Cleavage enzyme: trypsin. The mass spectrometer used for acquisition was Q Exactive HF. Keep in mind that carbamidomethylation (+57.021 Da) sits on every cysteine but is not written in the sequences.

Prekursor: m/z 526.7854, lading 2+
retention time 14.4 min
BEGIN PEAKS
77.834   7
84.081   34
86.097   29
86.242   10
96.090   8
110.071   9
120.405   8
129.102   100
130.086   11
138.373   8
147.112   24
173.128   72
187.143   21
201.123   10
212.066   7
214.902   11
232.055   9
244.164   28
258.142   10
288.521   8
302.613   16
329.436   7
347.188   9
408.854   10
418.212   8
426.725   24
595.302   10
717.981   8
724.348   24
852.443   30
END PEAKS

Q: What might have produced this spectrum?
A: SLKETFAEK
Certainty: almost certain, 99%
Could also be: none close

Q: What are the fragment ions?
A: y1-H2O at 129.102; a2 at 173.128; imm. K-NH3 at 84.081; y7 at 852.443; imm. L/I at 86.097; y7++ at 426.725; y1 at 147.112; y6 at 724.348; y1-NH3 at 130.086; y2-H2O at 258.142; y5 at 595.302; b2 at 201.123; y3 at 347.188; y7-NH3++ at 418.212

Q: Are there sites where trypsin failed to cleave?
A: 1 missed, following K3.